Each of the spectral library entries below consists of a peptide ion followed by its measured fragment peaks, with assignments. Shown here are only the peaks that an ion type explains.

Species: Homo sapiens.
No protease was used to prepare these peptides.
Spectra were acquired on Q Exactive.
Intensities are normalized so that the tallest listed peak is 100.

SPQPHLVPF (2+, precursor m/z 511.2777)
157.096 = 3 a2;
185.092 = 4 b2;
263.139 = 100 y2;
348.202 = 7 internal PHL;
355.209 = 5 y6++;
447.270 = 13 internal PHLV;
547.262 = 11 b5;
573.314 = 4 internal PQPHL;
632.351 = 10 a6;
642.333 = 5 b6-H2O;
660.346 = 38 b6;
672.386 = 6 internal PQPHLV;
731.420 = 17 a7;
741.405 = 10 b7-H2O;
759.414 = 48 b7
Match probability: 98%

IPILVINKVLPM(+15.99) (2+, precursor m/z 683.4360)
166.054 = 9 y1;
183.149 = 25 a2;
199.108 = 11 y2-CH4SO;
199.181 = 3 internal IL-CO;
211.144 = 39 b2;
227.176 = 4 internal IL;
263.106 = 100 y2;
324.228 = 42 b3;
376.190 = 14 y3;
423.296 = 19 internal PILV;
437.314 = 13 b4;
455.298 = 16 internal VINK;
508.388 = 4 a5;
536.382 = 22 b5;
603.351 = 3 y5;
649.464 = 5 b6;
650.420 = 5 internal PILVIN;
717.398 = 7 y6;
763.508 = 8 b7;
830.481 = 25 y7;
891.605 = 8 b8;
929.544 = 23 y8;
972.662 = 6 b9-H2O;
973.652 = 5 b9-NH3;
990.672 = 50 b9;
1042.634 = 24 y9;
1103.758 = 30 b10;
1155.717 = 6 y10
Match probability: 99%